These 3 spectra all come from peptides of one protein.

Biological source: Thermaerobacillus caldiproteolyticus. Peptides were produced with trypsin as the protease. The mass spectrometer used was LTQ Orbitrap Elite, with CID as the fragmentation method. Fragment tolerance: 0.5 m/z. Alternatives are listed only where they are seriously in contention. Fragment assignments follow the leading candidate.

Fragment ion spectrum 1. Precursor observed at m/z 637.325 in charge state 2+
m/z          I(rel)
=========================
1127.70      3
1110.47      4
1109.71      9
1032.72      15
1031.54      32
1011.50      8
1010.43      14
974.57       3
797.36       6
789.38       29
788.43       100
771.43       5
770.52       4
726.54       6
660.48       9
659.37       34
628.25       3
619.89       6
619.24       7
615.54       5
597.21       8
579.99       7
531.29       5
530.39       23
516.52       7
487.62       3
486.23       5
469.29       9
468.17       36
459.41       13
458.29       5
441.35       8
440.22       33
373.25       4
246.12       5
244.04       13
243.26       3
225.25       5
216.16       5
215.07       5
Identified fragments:
215.07  a2
225.25  b2-18
243.26  b2
246.12  y2
458.29  a4
459.41  y4
468.17  b4-18
469.29  b4-18 13C
486.23  b4
516.52  y9^2+
530.39  y5
531.29  y5 13C
597.21  b5-18
628.25  p-18^2+
659.37  y6
660.48  y6 13C
770.52  y7-18
771.43  y7-17
788.43  y7
789.38  y7 13C
797.36  b7-18
974.57  y8
1010.43  b9-18
1031.54  y9
1032.72  y9 13C
Likeliest peptide: EIGWEEANVVK
Estimated probability: 99%

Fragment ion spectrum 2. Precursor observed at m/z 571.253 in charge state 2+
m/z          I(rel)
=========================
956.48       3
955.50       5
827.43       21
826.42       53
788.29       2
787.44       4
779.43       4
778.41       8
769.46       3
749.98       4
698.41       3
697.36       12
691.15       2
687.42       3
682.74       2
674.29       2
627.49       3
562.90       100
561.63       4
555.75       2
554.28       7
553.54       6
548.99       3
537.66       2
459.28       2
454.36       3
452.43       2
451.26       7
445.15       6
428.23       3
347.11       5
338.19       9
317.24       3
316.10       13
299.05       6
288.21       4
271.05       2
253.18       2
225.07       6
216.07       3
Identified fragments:
288.21  a2
316.10  b2
338.19  y2
445.15  b3
451.26  y3
452.43  y3 13C
691.15  b5
697.36  y5
698.41  y5 13C
826.42  y6
827.43  y6 13C
955.50  y7
956.48  y7 13C
Likeliest peptide: WEEMDIYR
Estimated probability: 99%

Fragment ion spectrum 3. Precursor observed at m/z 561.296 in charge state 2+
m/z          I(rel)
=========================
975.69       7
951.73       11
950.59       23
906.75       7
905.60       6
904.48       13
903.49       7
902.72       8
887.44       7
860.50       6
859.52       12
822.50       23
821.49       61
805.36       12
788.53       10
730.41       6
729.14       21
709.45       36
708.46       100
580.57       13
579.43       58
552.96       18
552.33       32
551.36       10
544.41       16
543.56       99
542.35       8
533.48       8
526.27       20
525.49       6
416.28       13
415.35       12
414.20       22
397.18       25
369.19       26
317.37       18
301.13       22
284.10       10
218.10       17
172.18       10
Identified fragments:
172.18  b2
218.10  y2
284.10  b3-17
301.13  b3
317.37  y3
397.18  b4-17
414.20  b4
416.28  y4
526.27  b5-17
552.33  p-18^2+
579.43  y5
580.57  y5 13C
708.46  y6
709.45  y6 13C
805.36  b7
821.49  y7
822.50  y7 13C
887.44  b8-17
904.48  b8
905.60  b8 13C
950.59  y8
951.73  y8 13C
975.69  b9
Likeliest peptide: GNELEYVVAK
Estimated probability: 99%

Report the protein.
Isoleucine--tRNA ligase (ileS, A0A7V9Z528).

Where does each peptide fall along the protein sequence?
WEEMDIYR (31-38), EIGWEEANVVK (275-285), GNELEYVVAK (289-298).

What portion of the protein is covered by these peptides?
Residues covered: 29; residues in the protein: 924; coverage: 3%.